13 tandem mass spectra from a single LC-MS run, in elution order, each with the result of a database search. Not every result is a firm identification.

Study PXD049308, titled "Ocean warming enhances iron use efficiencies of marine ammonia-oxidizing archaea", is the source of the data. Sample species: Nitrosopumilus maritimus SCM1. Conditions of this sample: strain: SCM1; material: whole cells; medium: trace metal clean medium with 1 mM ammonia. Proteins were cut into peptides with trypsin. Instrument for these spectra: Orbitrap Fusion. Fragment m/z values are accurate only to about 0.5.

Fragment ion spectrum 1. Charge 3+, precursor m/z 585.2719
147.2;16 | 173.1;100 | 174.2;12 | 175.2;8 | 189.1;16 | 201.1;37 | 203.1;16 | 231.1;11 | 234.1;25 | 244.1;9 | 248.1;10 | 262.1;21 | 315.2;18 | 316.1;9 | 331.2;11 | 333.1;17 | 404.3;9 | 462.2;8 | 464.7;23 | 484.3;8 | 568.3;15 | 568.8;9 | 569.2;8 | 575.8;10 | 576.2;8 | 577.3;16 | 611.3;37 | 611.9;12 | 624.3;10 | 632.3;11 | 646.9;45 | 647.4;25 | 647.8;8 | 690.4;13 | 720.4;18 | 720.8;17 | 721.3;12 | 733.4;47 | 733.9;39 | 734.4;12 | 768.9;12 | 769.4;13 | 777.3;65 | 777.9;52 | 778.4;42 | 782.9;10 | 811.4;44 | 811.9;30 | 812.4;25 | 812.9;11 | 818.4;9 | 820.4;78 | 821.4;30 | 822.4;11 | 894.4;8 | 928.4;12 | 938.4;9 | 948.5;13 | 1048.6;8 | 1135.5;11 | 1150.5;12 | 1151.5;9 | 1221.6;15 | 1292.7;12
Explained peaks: y1 at 147.2, y2 at 248.1, y5 at 577.3, y6 at 690.4, y7 at 818.4, y9 at 1048.6, y10 at 1135.5, y10++ at 568.3, y11++ at 632.3, y13++ at 733.4, y14++ at 782.9, y15++ at 811.4, b2 at 189.1, b8 at 820.4, a5 at 462.2, b8 isotope at 821.4
Proposed sequence: MGVSDQSDDKLEEATK selected as M+1 [99%]
Calculated monoisotopic mass: 1751.7884 Da
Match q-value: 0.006
Species: Nitrosopumilus maritimus
Stretches of unproven order: S4-D5, E12-A14

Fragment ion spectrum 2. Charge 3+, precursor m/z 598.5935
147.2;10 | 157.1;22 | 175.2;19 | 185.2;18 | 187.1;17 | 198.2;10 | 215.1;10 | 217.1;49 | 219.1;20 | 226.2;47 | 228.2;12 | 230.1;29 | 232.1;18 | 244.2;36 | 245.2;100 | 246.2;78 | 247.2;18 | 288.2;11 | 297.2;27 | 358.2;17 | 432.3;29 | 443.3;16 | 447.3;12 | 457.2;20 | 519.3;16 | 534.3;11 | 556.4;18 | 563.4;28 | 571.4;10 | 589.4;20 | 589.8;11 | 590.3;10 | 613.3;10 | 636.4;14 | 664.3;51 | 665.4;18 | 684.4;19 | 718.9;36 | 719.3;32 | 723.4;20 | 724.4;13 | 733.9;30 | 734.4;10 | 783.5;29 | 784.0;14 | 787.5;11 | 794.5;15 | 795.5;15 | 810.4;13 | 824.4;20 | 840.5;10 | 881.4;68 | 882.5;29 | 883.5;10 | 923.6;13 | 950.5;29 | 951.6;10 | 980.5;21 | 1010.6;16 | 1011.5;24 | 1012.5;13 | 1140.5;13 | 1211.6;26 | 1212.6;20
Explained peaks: y1 at 175.2, y2 at 246.2, y4 at 432.3, y5 at 563.4, y6 at 664.3, y7 at 824.4, y8 at 881.4, y9 at 980.5, y10 at 1140.5, y11 at 1211.6, y13++ at 718.9, b2 at 245.2, b3 at 358.2, b8++ at 457.2, b15++ at 810.4, b6-H2O at 636.4, a2 at 217.1, y6 isotope at 665.4, y8 isotope at 882.5, y11 isotope at 1212.6
Proposed sequence: DEIPQAC(+57.02)VGC(+57.02)TMADAR [99%]
Calculated monoisotopic mass: 1792.7542 Da
Species: Nitrosopumilus maritimus
Specificity: one end was not made by the enzyme
Stretches of unproven order: D1-E2, P4-Q5, A13-D14

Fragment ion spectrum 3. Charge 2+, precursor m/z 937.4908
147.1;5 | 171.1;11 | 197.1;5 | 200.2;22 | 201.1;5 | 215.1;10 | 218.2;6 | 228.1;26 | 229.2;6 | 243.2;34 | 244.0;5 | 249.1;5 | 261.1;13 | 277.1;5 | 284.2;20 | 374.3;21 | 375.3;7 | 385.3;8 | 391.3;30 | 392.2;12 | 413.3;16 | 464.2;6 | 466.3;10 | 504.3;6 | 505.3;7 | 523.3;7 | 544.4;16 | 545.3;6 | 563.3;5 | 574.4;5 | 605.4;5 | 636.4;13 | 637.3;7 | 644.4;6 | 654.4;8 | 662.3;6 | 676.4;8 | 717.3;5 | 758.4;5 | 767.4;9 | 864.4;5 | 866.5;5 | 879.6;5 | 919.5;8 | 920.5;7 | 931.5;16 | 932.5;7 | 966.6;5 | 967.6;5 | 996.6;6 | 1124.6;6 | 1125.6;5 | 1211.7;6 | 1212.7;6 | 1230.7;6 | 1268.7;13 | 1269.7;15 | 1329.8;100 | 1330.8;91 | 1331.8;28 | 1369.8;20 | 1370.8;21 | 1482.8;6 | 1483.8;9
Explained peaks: y1 at 147.1, y2 at 218.2, y8 at 879.6, y11 at 1124.6, y12 at 1211.7, y13 at 1268.7, y14 at 1369.8, y15 at 1482.8, b2 at 228.1, b3 at 391.3, b4 at 504.3, b5 at 605.4, b6 at 662.3, y14-H2O++ at 676.4, b3-NH3 at 374.3, b6-H2O at 644.4, a2 or y2-H2O at 200.2, b3-NH3 isotope at 375.3, y11 isotope at 1125.6, y12 isotope at 1212.7, y14 isotope at 1370.8
Proposed sequence: NIYITGSGTSYNSALIAK selected as M+1 [99%]
Calculated monoisotopic mass: 1871.9629 Da
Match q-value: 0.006
Species: Nitrosopumilus maritimus
Stretches of unproven order: N1-I2, G8-S10, Y11-I16

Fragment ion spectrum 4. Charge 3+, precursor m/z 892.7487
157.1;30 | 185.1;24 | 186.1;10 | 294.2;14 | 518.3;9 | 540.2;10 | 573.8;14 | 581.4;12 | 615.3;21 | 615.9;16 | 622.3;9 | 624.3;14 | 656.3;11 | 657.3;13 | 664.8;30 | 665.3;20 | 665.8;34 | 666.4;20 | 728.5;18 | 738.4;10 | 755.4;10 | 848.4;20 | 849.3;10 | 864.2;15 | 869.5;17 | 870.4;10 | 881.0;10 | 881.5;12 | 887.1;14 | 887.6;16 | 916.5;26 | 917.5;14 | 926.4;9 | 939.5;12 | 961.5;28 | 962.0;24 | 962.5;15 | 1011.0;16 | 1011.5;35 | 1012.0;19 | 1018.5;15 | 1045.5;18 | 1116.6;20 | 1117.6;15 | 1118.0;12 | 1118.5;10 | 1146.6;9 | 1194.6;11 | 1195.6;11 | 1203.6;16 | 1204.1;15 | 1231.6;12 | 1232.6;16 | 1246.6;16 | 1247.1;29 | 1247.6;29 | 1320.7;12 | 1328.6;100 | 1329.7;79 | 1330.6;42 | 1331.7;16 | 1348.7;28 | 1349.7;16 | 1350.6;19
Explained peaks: no assignments
Proposed sequence: no confident match

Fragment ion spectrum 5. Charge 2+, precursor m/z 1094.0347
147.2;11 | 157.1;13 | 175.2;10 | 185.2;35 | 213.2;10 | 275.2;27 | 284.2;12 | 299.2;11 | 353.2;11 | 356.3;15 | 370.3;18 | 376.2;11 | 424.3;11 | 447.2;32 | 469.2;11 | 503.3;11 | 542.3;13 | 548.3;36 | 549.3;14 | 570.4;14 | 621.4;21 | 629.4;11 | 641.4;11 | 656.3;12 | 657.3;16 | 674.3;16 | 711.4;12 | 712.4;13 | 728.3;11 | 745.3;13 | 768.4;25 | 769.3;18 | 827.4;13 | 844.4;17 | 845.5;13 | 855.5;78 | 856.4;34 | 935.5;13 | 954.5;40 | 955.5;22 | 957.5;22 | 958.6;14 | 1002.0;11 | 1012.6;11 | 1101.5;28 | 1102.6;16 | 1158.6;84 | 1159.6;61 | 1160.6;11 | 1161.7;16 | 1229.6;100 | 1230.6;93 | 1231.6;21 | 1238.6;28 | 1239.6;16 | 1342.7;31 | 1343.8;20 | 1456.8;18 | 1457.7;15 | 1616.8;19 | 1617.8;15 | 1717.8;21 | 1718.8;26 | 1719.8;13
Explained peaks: y1 at 147.2, y3 at 275.2, y5 at 447.2, y6 at 548.3, y7 at 711.4, y8 at 768.4, y9 at 855.5, y10 at 954.5, y11 at 1101.5, y12 at 1158.6, y13 at 1229.6, y14 at 1342.7, y15 at 1456.8, y16 at 1616.8, y17 at 1717.8, y21++ at 1002.0, b2 at 185.2, b3 at 284.2, b6 at 469.2, b7 at 570.4, b9 at 844.4, b10 at 957.5, b8-H2O at 712.4, b9-NH3 at 827.4, a2 at 157.1, a5 at 370.3, a7 at 542.3, y6 isotope at 549.3, y9 isotope at 856.4, y10 isotope at 955.5, b10 isotope at 958.6, y11 isotope at 1102.6, y12 isotope at 1159.6, y13 isotope at 1230.6, y14 isotope at 1343.8, y15 isotope at 1457.7, y16 isotope at 1617.8, y17 isotope at 1718.8
Proposed sequence: ALVGGATC(+57.02)NIAGFVSGYTGDGAK selected as M+1 [99%]
Calculated monoisotopic mass: 2185.0474 Da
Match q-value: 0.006
Species: Nitrosopumilus maritimus
Stretches of unproven order: A1-L2, G4-A6, G19-D20, G21-A22

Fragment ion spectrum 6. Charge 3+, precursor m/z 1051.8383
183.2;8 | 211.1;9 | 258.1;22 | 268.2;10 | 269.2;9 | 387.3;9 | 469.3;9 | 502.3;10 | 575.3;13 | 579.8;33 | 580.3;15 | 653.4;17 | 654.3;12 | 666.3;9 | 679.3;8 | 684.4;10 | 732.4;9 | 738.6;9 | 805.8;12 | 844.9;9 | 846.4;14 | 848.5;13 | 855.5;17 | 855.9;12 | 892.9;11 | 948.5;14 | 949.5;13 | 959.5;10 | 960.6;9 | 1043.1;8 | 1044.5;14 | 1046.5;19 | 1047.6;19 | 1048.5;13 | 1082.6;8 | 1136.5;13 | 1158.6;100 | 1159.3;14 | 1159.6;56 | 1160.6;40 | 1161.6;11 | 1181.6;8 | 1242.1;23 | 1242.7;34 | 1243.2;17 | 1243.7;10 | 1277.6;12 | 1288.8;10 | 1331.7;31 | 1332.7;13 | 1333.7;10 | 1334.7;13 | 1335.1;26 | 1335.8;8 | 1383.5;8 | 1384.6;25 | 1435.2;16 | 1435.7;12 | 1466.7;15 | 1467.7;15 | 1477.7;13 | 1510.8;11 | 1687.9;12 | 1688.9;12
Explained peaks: y7 at 732.4, y9 at 948.5, y11 at 1158.6, y11++ at 579.8, y14 at 1477.7, y16 at 1687.9, y16++ at 844.9, y23++ at 1242.1, y24++ at 1277.6, y25++ at 1335.1, y26++ at 1384.6, b3 at 387.3, b13 at 1466.7, y10-NH3 at 1044.5, b2-H2O at 268.2, b6-H2O at 653.4, a2 at 258.1, b13 isotope at 1467.7, y16 isotope at 1688.9
Proposed sequence: WVTVNAPDSFNNVPIGYVPITDDENAAGR with a sodium ion in place of a proton (+21.982 Da); the site is not settled [40%]

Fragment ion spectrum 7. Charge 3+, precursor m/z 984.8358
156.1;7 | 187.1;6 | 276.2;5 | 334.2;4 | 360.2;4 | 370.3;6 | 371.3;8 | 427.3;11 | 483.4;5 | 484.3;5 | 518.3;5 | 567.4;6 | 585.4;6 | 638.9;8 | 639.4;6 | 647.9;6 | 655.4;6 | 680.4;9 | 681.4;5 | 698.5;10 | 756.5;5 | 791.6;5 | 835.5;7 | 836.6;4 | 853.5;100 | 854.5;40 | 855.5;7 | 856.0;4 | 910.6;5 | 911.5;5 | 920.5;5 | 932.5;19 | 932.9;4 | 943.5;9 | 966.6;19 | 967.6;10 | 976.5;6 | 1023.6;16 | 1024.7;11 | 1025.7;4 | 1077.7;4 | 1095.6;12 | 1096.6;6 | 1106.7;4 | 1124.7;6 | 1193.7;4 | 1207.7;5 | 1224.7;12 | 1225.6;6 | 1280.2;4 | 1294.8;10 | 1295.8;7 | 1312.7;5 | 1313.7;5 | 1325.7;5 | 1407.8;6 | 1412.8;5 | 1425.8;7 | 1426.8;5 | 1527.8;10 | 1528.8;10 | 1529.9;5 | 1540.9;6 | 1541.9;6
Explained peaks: y1 at 156.1, y3 at 370.3, y4 at 483.4, y6 at 655.4, y7 at 756.5, y9 at 966.6, y10 at 1095.6, y11 at 1224.7, y12 at 1325.7, y13 at 1412.8, y14 at 1527.8, b2 at 187.1, b3 at 334.2, b9 at 910.6, b10 at 1023.6, b11 at 1124.7, b13 at 1312.7, b14 at 1425.8, b15 at 1540.9, y10-H2O at 1077.7, b11-H2O at 1106.7, b12-H2O at 1193.7, b13-H2O at 1294.8, b14-H2O at 1407.8, b17-H2O++ at 856.0, b8++ or y8++ at 427.3, y8 or b8 at 853.5, y9 isotope at 967.6, b10 isotope at 1024.7, y10 isotope at 1096.6, y11 isotope at 1225.6, b13-H2O isotope at 1295.8, b13 isotope at 1313.7, b14 isotope at 1426.8, y14 isotope at 1528.8, b15 isotope at 1541.9
Proposed sequence: SVFPIHATGITSTIDSTEELPTGDLTIH [99%]
Calculated monoisotopic mass: 2951.4764 Da
Species: Nitrosopumilus maritimus
Specificity: one end was not made by the enzyme
Stretches of unproven order: S1-V2, P4-G9, S12-T13, L20-P21, G23-D24, T26-I27

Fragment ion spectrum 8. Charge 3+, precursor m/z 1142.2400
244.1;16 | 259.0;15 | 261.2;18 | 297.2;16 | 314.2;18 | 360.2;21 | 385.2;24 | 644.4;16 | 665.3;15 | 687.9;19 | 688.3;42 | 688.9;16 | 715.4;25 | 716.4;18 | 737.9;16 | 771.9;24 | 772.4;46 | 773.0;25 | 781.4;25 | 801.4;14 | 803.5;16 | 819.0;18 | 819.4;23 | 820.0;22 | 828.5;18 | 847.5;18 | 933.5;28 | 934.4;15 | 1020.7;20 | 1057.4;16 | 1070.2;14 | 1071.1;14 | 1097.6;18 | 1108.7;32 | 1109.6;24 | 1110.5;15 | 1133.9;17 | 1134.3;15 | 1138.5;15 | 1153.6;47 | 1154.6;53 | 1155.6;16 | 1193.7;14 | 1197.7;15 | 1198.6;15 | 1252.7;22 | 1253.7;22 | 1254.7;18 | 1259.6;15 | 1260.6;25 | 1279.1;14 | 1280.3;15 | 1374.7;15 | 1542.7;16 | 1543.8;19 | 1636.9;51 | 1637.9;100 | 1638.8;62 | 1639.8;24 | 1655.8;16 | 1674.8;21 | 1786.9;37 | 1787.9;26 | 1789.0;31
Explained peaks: y2 at 261.2, y3 at 360.2, y6 at 644.4, y7 at 715.4, y9 at 933.5, y11 at 1153.6, y12 at 1252.7, y16 at 1636.9, y16++ at 819.4, b7 at 803.5, b11 at 1259.6, b12++ at 688.3, b16 at 1786.9, y2-NH3 at 244.1, y8-H2O at 828.5, b14-H2O at 1542.7, b14-NH3 at 1543.8, b24-H2O++ at 1280.3, b12 or y26++ at 1374.7, y9 isotope at 934.4, y12 isotope at 1253.7, b16 isotope at 1787.9
Proposed sequence: LTAFELQHDGFDVSLIPDTAVGYSMANGLVNK selected as M+2 [85%] / LTAFELQHDGFDVSLIPDTAVGYSMAN(+0.98)GLVNK selected as M+1 [5%]
Calculated monoisotopic mass: 3421.6864 Da
Species: Nitrosopumilus maritimus
Stretches of unproven order: L1-Q7, H8-F11, V13-I16, P17-A20, G22-Y23, S24-M25, N27-L29, N31-K32

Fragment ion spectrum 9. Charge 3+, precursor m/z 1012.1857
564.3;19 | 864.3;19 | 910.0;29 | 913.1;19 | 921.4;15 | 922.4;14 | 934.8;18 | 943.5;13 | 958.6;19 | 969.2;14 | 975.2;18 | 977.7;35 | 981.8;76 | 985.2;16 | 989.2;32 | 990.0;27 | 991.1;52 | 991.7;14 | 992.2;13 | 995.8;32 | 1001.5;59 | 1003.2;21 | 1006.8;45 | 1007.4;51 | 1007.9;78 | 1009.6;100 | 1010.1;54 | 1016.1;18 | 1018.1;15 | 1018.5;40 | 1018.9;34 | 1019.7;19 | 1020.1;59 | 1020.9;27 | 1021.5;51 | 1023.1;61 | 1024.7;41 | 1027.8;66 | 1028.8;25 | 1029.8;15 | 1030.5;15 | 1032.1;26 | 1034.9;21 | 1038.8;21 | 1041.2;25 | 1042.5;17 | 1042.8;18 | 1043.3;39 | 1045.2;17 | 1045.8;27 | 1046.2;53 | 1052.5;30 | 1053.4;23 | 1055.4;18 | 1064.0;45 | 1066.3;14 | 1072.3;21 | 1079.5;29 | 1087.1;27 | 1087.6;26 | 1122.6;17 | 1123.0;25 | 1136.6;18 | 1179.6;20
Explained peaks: y19++ at 1001.5, y22++ at 1087.1, y23++ at 1122.6, b5 at 564.3, b21-H2O++ at 977.7, y20++ or b22++ at 1030.5
Proposed sequence: ADYDVIIAGGGLAGTITAQAISHYTNQNAK selected as M+1 [25%]

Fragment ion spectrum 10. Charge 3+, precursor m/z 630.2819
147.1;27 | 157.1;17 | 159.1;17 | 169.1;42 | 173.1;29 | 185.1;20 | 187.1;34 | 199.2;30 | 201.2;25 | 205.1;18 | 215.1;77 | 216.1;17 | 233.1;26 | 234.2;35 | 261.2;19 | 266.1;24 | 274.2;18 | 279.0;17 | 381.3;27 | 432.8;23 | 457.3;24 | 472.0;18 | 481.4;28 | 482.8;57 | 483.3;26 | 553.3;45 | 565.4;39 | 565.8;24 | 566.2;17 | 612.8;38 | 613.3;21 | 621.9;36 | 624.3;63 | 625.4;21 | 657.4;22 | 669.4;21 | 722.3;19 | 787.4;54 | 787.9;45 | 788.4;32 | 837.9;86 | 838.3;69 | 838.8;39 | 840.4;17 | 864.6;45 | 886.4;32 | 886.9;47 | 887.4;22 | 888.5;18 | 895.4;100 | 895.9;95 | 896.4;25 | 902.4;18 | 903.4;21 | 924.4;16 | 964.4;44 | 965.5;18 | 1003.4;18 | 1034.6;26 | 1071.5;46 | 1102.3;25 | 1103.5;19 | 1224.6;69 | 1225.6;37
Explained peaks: y1 at 147.1, y2 at 234.2, y3 at 381.3, y5 at 553.3, y6 at 624.3, y7 at 787.4, y8 at 924.4, y9 at 1071.5, y11++ at 657.4, y14++ at 837.9, y15++ at 895.4, b2 at 215.1, b8++ at 483.3, b9 at 1102.3, a2 at 187.1, y6 isotope at 625.4, b9 isotope at 1103.5
Proposed sequence: VDTMEELFDYATAFSK with a sodium ion in place of a proton (+21.982 Da) (unlocalised) [90%]
Species: Nitrosopumilus maritimus

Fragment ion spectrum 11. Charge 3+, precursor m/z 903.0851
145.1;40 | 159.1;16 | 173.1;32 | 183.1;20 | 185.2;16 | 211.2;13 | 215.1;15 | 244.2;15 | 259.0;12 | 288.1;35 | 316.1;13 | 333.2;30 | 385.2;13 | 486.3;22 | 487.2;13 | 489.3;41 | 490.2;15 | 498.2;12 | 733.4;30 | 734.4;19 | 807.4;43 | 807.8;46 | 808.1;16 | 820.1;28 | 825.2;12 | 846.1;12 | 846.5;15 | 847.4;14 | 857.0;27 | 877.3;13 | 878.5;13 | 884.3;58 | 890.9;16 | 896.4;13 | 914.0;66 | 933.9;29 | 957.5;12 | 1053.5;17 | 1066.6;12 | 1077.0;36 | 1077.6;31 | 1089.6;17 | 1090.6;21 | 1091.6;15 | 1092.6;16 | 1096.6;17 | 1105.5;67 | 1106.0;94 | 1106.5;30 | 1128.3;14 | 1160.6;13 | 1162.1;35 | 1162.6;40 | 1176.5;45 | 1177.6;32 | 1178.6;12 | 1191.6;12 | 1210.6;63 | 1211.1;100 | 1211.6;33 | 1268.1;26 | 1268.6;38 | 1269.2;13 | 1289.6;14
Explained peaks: no assignments
Proposed sequence: unknown

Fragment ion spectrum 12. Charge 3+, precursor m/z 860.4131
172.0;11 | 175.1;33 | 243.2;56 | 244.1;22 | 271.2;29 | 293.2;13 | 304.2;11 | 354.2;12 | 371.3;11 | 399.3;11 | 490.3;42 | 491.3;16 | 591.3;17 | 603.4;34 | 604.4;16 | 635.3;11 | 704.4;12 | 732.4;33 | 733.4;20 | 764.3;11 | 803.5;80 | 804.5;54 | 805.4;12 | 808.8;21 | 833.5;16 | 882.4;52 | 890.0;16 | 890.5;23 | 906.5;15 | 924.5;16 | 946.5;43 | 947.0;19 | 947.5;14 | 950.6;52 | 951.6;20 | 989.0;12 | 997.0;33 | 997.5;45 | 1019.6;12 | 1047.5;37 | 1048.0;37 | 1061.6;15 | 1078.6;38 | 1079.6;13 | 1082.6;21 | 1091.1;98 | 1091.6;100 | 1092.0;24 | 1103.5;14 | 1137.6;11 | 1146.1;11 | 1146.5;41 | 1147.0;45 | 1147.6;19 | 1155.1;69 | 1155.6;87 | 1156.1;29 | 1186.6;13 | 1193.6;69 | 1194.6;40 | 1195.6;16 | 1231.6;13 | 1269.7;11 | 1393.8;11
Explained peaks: y1 at 175.1, y4 at 490.3, y5 at 603.4, y6 at 732.4, y7 at 803.5, y8 at 950.6, y9 at 1078.6, y10 at 1193.6, y12 at 1393.8, y15++ at 890.0, y16++ at 946.5, y17++ at 997.5, y18++ at 1047.5, y19++ at 1091.1, y20++ at 1155.1, b3 at 172.0, b4 at 271.2, b5 at 399.3, b12 at 1186.6, b18++ at 924.5, b19++ at 989.0, y9-NH3 at 1061.6, b13-H2O++ at 635.3, a5 at 371.3, y4 isotope at 491.3, y5 isotope at 604.4, y6 isotope at 733.4, y8 isotope at 951.6, y9 isotope at 1079.6, y10 isotope at 1194.6
Proposed sequence: GGGVQSTTLTFDTVDQFAELSLDR, carrying a sodium ion in place of a proton (+21.982 Da) at an undetermined site [90%]

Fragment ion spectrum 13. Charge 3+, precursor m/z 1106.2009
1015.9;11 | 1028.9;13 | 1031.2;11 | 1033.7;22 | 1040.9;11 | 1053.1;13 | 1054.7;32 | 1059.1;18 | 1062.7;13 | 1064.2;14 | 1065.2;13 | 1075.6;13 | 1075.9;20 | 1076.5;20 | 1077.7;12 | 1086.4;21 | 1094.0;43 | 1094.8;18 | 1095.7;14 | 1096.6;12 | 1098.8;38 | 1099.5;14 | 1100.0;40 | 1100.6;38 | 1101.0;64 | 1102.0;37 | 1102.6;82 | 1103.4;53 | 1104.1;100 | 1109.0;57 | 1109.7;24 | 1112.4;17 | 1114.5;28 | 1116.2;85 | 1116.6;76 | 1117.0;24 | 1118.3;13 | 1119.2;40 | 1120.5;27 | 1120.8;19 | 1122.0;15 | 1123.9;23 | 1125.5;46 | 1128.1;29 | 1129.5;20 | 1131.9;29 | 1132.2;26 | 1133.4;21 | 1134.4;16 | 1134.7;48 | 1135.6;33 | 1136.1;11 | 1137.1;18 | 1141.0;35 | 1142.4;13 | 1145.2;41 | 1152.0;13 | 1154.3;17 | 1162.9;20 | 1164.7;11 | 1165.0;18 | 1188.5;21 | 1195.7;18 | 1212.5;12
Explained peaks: no assignments
Proposed sequence: unknown